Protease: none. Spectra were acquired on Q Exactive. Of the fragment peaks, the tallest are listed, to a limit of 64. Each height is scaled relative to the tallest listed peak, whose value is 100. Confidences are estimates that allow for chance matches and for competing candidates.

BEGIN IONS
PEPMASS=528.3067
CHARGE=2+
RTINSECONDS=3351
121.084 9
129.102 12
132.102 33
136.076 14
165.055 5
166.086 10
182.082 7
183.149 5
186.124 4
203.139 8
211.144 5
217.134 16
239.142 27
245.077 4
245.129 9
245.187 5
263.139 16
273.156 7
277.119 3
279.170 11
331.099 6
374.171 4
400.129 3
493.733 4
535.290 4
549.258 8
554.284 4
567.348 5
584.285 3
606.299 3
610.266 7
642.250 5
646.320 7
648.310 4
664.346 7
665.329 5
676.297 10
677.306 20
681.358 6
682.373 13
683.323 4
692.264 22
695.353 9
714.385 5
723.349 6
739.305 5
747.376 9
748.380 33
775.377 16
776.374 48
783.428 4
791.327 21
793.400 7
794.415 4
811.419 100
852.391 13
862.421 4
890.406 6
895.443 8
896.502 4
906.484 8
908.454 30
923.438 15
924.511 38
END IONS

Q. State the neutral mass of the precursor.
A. It comes to 1054.599 Da, via (m/z − 1.00728) × 2.

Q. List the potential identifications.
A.
1. KPIEVDELL, confident

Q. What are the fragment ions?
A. 132.102 (y(1)) | 245.187 (y(2)) | 554.284 (internal-PIEVD) | 567.348 (b(5)) | 682.373 (b(6)) | 683.323 (internal-PIEVDE) | 783.428 (a(7)) | 793.400 (b(7)-H2O) | 811.419 (b(7)) | 906.484 (b(8)-H2O) | 924.511 (b(8))

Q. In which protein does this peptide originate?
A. Heat shock factor protein 2 (HSF2, Q03933), residues 479 to 487.